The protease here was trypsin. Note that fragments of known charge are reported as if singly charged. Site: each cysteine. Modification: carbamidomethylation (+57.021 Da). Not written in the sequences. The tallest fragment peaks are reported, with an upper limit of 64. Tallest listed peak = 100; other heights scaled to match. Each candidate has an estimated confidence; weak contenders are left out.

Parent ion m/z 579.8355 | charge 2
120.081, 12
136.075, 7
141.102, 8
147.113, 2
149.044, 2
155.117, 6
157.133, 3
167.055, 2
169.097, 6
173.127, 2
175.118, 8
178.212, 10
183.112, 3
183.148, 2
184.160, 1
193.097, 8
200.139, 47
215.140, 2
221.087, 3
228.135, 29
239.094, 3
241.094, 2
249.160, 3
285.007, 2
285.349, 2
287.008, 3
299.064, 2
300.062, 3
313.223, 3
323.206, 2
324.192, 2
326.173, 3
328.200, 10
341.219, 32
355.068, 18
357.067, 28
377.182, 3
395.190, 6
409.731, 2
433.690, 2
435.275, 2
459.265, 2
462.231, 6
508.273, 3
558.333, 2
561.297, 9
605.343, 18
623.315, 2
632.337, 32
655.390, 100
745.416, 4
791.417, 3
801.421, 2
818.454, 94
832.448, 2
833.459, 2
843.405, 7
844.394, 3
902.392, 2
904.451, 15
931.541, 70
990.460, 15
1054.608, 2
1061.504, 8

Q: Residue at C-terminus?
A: Arginine, symbol R.

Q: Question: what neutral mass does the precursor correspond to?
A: Take the m/z, subtract 1.00728, multiply what remains by 2, and you get 1157.656 Da.

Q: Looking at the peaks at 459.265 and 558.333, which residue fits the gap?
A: Here the gap is 99.068, a match for valine (V) with its residue mass of 99.068.

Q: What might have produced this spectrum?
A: NLLYPVNVAR
ID confidence: 99%

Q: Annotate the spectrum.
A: 655.390 y6, 818.454 y7, 931.541 y8, 200.139 a2, 341.219 b3, 228.135 b2, 328.200 y6++, 175.118 y1, 136.075 immonium Y, 313.223 a3, 558.333 y5, 801.421 y7-NH3, 459.265 y4, 324.192 b3-NH3, 409.731 y7++, 323.206 b3-H2O

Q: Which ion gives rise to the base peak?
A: The peak at m/z 655.390 belongs to y6, i.e. the last 6 residues (PVNVAR), charge 1+.

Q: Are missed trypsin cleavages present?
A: Missed sites: 0.

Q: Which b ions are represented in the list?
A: b2 and b3.